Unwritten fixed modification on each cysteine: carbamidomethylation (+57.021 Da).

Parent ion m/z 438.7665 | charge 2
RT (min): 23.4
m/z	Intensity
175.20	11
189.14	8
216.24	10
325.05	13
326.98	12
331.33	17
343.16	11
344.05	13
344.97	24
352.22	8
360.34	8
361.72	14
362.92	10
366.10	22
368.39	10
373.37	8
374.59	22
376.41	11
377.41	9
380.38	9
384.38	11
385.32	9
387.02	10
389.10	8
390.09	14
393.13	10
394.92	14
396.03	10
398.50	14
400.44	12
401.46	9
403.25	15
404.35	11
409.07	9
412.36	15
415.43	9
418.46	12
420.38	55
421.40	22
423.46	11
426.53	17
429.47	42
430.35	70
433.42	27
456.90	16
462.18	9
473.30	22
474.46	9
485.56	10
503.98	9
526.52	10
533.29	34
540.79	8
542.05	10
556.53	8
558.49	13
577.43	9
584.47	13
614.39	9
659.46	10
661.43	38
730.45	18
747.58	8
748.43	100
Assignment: KSKISASR - 95%
Molecular formula: C36H69N13O12; Bond coverage: 5 of 7; Source protein: Troponin I, cardiac muscle (TNNI3, A0ABM5EI20); Organism: Pogona vitticeps; Order not fixed by the main ion series: S5-S7
Fragment matches:
175.20	y1
216.24	b2
344.05	b3
420.38	y4
429.47	precursor-18^2+
533.29	y5
661.43	y6
748.43	y7

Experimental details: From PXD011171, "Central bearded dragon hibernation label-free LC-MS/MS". Species: Pogona vitticeps. The study profiles transcriptome and proteome changes across the hibernation season in a reptile, the central bearded dragon. Brain, heart and skeletal muscle were taken from three male animals per time point; proteomics compared late hibernation with 2 months post-arousal using label-free quantification. Enzyme: trypsin. Acquisition was done on Orbitrap Fusion Lumos. MS2 resolution: low (0.5 m/z tolerance).